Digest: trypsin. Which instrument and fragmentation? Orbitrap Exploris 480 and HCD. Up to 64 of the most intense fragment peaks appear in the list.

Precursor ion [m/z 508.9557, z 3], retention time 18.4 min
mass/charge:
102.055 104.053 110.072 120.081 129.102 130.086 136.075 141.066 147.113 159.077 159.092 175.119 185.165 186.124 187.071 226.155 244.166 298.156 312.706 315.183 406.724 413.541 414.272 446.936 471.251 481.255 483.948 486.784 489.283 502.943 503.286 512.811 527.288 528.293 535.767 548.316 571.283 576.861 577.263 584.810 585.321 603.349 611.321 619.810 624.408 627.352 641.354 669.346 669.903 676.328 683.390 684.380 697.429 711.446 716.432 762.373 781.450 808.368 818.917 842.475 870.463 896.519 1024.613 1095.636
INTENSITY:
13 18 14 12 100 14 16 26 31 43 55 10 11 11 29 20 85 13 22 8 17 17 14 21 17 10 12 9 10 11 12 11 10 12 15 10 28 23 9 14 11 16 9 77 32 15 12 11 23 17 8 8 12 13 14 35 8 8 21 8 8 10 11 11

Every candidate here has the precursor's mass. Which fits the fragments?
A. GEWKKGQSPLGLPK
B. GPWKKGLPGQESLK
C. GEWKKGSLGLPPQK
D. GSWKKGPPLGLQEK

Option A. Match counts for b and y ions: 14 for A, 1 for B, 7 for C and 1 for D.

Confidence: 99%
Labelled peaks: imm(E) at 102.055, y1-H2O at 129.102, y1-NH3 at 130.086, y1 at 147.113, a2 at 159.077, imm(W) at 159.092, b2 at 187.071, y2-H2O at 226.155, y2 at 244.166, y6²⁺ at 312.706, y4 at 414.272, y12³⁺ at 446.936, p-NH3³⁺ at 503.286, y10²⁺ at 512.811, y11²⁺ at 576.861, b11²⁺ at 584.810, b5-H2O at 611.321, y6 at 624.408, b12²⁺ at 641.354, b6-NH3 at 669.346, y12²⁺ at 669.903, y7 at 711.446, y9 at 896.519, y10 at 1024.613